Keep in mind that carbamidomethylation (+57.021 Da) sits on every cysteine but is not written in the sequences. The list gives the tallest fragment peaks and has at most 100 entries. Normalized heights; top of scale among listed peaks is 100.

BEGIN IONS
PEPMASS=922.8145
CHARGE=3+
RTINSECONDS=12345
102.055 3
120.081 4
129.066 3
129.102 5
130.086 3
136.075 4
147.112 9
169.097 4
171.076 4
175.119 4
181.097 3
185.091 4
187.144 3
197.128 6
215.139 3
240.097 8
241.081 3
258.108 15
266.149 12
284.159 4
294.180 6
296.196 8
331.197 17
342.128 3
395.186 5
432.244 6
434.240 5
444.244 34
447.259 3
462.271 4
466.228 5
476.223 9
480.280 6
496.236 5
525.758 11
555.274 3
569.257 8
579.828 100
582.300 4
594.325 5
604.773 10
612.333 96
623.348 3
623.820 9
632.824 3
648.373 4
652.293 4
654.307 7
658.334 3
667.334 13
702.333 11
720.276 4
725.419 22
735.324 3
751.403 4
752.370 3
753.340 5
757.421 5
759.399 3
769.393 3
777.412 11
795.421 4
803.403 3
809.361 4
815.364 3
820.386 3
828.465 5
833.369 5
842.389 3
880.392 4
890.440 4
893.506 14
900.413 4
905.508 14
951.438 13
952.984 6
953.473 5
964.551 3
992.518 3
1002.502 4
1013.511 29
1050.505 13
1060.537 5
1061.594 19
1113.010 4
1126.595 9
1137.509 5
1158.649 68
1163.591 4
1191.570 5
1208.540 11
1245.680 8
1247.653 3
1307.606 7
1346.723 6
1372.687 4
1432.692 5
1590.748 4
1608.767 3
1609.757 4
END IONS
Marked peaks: 102.055 a1, 129.102 y1-H2O, 130.086 y1-NH3, 147.112 y1, 169.097 int(PA), 185.091 int(SP), 187.144 int(LT-CO), 197.128 int(PV), 215.139 int(LT), 240.097 b2-H2O, 241.081 b2-NH3, 258.108 b2, 266.149 int(PPA), 294.180 int(PPV), 331.197 y3, 432.244 y4, 434.240 int(PPAPA), 447.259 y9 2+, 462.271 int(PAPPV), 496.236 int(PPAET), 555.274 int(PTDAAV), 579.828 y12 2+, 623.348 y13 2+, 652.293 b6, 725.419 y7, 735.324 b7-H2O, 753.340 b7, 833.369 b8-NH3, 893.506 y9, 951.438 b9, 964.551 y10, 1061.594 y11, 1137.509 b11, 1158.649 y12, 1208.540 b12, 1245.680 y13, 1307.606 b13, 1346.723 y14, 1590.748 b16-H2O, 1608.767 b16, 1609.757 b16 isotope
Proposed peptide: EQPPAETPTDAAVLTSPPAPAPPVTPSK - very strong
Mods: none; Chemical formula: C123H196N30O42; Precursor mass error: +3.4 ppm; Bonds covered: 17 of 27; Taxon: Homo sapiens; Measured neutral mass: 2765.422 Da; Residues the ladder does not order: E1-Q2, P3-E6, P8-T9, D10-A11, P20-A21, P22-V24, P26-S27

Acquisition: The sample originates from Homo sapiens. Sample conditions: material: primary fallopian tube epithelial cells. Digestion enzyme: trypsin. Fragmented using HCD.